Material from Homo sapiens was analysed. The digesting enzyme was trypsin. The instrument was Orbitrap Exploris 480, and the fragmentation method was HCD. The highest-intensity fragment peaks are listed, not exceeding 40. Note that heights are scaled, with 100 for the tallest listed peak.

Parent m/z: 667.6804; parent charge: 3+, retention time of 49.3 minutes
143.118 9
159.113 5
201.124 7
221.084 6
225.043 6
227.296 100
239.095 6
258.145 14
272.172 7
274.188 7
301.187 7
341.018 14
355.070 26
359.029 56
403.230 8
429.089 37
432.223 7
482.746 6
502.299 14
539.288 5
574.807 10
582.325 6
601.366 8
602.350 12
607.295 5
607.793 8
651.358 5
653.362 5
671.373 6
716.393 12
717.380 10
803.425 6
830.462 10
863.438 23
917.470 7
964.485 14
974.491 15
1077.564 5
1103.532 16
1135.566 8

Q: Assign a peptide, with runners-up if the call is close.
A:
1) GTGLTAVAVQEGNSDVVEVR [0.99]

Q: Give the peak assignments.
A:
274.188  y2
301.187  y5^2
403.230  y3
502.299  y4
582.325  b7-H2O
601.366  y5
607.295  y11-H2O^2
607.793  y11-H2O^2 13C
653.362  b8-H2O
671.373  b8
716.393  y6
803.425  y7
917.470  y8
974.491  y9
1103.532  y10

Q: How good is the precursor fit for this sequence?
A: Theoretical m/z = 667.6798, thus error = +1.0 ppm.

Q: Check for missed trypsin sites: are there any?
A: Missed cleavages: none.

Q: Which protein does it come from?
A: Sushi domain-containing protein 2 (SUSD2, Q9UGT4), residues 500 to 519.